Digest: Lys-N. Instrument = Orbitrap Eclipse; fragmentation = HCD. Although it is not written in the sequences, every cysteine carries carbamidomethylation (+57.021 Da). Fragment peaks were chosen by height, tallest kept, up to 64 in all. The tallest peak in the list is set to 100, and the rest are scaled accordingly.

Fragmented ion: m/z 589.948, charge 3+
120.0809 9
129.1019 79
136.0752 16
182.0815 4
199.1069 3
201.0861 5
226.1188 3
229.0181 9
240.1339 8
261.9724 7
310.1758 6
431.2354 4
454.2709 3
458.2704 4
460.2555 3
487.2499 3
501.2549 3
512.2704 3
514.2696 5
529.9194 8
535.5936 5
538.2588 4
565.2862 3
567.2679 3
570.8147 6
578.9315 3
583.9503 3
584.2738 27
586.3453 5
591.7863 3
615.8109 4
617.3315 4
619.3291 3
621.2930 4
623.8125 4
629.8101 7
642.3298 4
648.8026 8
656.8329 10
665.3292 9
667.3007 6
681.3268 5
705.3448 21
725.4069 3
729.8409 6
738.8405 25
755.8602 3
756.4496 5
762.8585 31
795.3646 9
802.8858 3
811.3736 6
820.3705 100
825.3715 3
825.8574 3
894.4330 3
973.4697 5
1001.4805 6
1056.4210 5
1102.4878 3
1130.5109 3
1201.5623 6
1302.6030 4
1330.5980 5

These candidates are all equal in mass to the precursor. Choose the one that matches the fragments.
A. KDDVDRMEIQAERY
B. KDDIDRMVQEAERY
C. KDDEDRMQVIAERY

Answer: B

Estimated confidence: 0.99
Interpreted peaks: 182.0815 is y1, 538.2588 is y4, 667.3007 is y5, 795.3646 is y6, 894.4330 is y7, 648.8026 is y10²⁺, 705.3448 is y11²⁺, 762.8585 is y12²⁺, 820.3705 is y13²⁺, 973.4697 is b8, 487.2499 is b8²⁺, 811.3736 is y13-H2O²⁺, 226.1188 is b2-H2O, 583.9503 is prec-H2O³⁺, 584.2738 is prec-NH3³⁺, 201.0861 is int EA, 136.0752 is imm. Y